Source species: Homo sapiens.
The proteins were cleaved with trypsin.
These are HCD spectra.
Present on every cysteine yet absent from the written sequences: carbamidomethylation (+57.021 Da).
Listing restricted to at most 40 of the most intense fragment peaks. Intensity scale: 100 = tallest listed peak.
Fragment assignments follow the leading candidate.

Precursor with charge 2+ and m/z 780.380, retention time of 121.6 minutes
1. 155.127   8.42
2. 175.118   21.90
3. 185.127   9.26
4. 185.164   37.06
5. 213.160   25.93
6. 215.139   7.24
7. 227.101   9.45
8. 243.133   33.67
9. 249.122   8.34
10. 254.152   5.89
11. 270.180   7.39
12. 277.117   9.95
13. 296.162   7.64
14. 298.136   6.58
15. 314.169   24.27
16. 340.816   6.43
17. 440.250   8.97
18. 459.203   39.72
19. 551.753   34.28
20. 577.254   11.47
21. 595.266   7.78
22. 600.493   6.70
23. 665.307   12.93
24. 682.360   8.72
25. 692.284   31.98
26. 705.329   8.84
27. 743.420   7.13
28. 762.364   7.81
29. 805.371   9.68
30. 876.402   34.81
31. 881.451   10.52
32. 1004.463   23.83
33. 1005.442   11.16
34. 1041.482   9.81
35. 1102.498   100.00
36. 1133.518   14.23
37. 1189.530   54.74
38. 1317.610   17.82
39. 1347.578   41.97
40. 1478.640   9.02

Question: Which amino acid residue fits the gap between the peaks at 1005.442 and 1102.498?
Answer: A difference of 97.056 is observed; it matches proline (P), residue mass 97.053.

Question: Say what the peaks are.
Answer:
m/z 175.118: y1+
m/z 185.127: internal AI
m/z 185.164: a2+
m/z 213.160: b2+
m/z 227.101: internal PE
m/z 270.180: b3+
m/z 296.162: internal EAI-H2O
m/z 298.136: internal PEA
m/z 314.169: internal EAI
m/z 440.250: b5-H2O+
m/z 551.753: y10++
m/z 577.254: y5+
m/z 595.266: y11++
m/z 665.307: y13-H2O++
m/z 692.284: y6+
m/z 805.371: y7+
m/z 876.402: y8+
m/z 1005.442: y9+
m/z 1102.498: y10+
m/z 1189.530: y11+
m/z 1347.578: y13+

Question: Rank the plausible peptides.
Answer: VLGTSPEAIDSAEN[+0.9840]R (very strong)

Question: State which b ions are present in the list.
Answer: b2 and b3.

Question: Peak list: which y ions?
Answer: y1, y5, y6, y7, y8, y9, y10, y11 and y13.

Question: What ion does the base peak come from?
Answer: m/z 1102.498 is y10+: the last 10 residues (PEAIDSAENR), charge 1+.

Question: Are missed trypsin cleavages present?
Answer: No site was missed.